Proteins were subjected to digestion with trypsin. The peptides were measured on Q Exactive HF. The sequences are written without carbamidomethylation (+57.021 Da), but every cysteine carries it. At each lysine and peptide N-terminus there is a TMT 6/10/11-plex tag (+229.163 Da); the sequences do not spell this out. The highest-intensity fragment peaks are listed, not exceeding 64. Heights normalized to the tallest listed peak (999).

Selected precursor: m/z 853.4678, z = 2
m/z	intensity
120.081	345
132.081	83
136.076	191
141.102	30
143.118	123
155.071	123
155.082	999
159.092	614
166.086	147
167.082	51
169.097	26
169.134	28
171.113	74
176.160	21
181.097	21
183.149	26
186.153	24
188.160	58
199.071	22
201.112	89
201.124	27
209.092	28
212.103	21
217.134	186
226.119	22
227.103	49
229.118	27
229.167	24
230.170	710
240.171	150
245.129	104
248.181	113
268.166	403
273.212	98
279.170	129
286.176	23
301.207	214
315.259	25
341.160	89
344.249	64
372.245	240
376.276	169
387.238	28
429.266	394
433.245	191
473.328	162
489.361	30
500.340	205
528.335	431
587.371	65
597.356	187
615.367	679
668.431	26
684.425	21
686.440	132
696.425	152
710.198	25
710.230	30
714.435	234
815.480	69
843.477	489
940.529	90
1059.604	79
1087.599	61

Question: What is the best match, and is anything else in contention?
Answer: AAGVSVEPFWPGLF 0.90

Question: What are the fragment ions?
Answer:
m/z 120.08: F immonium
m/z 143.12: internal GL-CO
m/z 155.08: internal PG
m/z 159.09: W immonium
m/z 166.09: y1
m/z 171.11: internal GL
m/z 201.12: internal VE-CO
m/z 209.09: internal EP-H2O
m/z 217.13: internal PF-CO
m/z 227.10: internal EP
m/z 229.12: internal VE
m/z 230.17: tag ion
m/z 245.13: internal PF
m/z 268.17: internal PGL
m/z 273.21: a1
m/z 279.17: y2
m/z 286.18: internal VSV
m/z 301.21: b1
m/z 341.16: internal WPG
m/z 344.25: a2
m/z 372.25: b2
m/z 429.27: b3
m/z 433.25: y4
m/z 500.34: a4
m/z 528.34: b4
m/z 587.37: a5
m/z 597.36: b5-H2O
m/z 615.37: b5
m/z 686.44: a6
m/z 696.43: b6-H2O
m/z 714.44: b6
m/z 815.48: a7
m/z 843.48: b7
m/z 940.53: b8
m/z 1059.60: a9
m/z 1087.60: b9

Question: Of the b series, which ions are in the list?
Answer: b1, b2, b3, b4, b5, b6, b7, b8 and b9.

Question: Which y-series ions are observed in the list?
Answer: y1, y2 and y4.

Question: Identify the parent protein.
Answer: Large ribosomal subunit protein P1 (Rplp1, P47955), residues 34 to 47.